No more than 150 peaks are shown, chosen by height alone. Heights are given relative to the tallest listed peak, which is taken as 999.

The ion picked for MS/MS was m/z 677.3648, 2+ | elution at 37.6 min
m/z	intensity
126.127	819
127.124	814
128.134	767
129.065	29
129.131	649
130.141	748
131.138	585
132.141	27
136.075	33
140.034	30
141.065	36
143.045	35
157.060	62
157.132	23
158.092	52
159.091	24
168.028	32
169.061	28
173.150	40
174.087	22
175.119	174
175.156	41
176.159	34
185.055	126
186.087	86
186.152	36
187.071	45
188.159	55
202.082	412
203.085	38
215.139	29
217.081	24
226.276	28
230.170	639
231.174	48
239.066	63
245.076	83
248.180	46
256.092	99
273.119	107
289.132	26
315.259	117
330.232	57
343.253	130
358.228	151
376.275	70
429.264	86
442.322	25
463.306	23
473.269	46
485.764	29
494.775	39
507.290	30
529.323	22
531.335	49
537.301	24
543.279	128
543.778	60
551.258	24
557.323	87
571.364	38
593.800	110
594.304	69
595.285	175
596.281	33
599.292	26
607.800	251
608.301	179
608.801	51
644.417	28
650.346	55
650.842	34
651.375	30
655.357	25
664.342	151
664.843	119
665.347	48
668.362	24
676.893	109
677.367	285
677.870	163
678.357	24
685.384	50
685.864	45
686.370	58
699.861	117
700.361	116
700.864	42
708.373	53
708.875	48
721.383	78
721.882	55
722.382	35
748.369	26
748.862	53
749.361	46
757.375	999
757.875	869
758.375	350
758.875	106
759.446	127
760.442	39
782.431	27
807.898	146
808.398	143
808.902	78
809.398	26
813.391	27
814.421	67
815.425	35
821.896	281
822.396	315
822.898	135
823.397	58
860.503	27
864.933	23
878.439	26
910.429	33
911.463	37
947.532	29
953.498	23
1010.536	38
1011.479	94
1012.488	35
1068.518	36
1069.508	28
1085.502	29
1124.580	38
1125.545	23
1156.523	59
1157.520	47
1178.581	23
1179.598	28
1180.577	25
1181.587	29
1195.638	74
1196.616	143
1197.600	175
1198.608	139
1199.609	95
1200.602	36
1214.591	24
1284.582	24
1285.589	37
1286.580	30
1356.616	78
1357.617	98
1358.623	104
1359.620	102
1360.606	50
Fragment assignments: 175.119 y1, 595.285 y5, 910.429 y8, 1011.479 y9, 343.253 b1, 531.335 b3, 644.417 b4, 759.446 b5, 860.503 b6, 947.532 b7, 1179.598 b9, 158.092 y1-NH3, 289.132 y2-NH3, 315.259 a1, 668.362 precursor-H2O(2+), 677.367 precursor(2+), 230.170 tag ion, 126.127 reporter ion, 127.124 reporter ion, 128.134 reporter ion, 129.131 reporter ion, 130.141 reporter ion, 131.138 reporter ion, 132.141 reporter ion 13C, 231.174 tag ion 13C, 677.870 precursor(2+) 13C, 1012.488 y9 13C
Rank 1: [+229.1629]-ITSLDTSTMR
Chance of being right: 0.90
Theoretical neutral mass: 1352.7173 Da | Explained intensity: 40% | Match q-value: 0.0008 | From protein: Nuclear receptor coactivator 2 (NCOA2, Q15596) | Organism: Homo sapiens | Measured neutral mass: 1352.715 Da | Order not shown by the fragments: T8-M9

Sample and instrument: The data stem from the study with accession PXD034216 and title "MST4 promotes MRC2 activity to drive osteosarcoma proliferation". Organism of origin: Homo sapiens. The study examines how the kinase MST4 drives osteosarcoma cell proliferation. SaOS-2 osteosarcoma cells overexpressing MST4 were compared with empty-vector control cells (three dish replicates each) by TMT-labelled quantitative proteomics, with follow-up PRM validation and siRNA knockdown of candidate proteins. Experimental condition: strain: SaOS-2; material: osteosarcoma cells; tmt mix: MST4 overexpression and empty vector control, three replicates each. Peptides were generated by digestion with trypsin. The instrument in this experiment was Orbitrap Fusion; ions were fragmented by HCD.